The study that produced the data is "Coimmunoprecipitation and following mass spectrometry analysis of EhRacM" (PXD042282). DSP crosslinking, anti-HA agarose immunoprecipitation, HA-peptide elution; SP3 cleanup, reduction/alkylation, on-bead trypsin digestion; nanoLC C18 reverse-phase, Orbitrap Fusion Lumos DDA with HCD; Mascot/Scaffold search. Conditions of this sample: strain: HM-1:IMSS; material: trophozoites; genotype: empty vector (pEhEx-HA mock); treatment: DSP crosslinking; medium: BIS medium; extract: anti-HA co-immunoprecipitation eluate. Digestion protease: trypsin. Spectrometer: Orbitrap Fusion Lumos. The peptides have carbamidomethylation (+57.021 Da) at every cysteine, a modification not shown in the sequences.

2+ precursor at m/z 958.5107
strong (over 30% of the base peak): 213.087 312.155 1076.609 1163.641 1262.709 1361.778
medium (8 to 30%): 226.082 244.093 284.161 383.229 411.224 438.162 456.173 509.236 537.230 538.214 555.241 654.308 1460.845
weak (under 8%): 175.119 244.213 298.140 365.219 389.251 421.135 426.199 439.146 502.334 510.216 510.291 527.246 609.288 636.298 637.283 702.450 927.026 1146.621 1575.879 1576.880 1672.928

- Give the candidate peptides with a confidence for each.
  ENPDVVVSPYNSILTLR 0.99

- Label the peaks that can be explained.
  y1 = 175.119, y3 = 389.251, y4 = 502.334, y6 = 702.450, y9 = 1076.609, y10 = 1163.641, y11 = 1262.709, y12 = 1361.778, y13 = 1460.845, y14 = 1575.879, y15 = 1672.928, b2 = 244.093, b4 = 456.173, b5 = 555.241, b6 = 654.308, y10-NH3 = 1146.621, b2-H2O = 226.082, b4-H2O = 438.162, b4-NH3 = 439.146, b5-H2O = 537.230, b5-NH3 = 538.214, b6-H2O = 636.298, b6-NH3 = 637.283, a5 = 527.246, int PD = 213.087, int VSP = 284.161, int PDV = 312.155, int VVSP = 383.229, int PDVV = 411.224, int NPDV = 426.199, int PDVVV = 510.291, y14 M+1 = 1576.880

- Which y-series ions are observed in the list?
  y1, y3, y4, y6, y9, y10, y11, y12, y13, y14 and y15.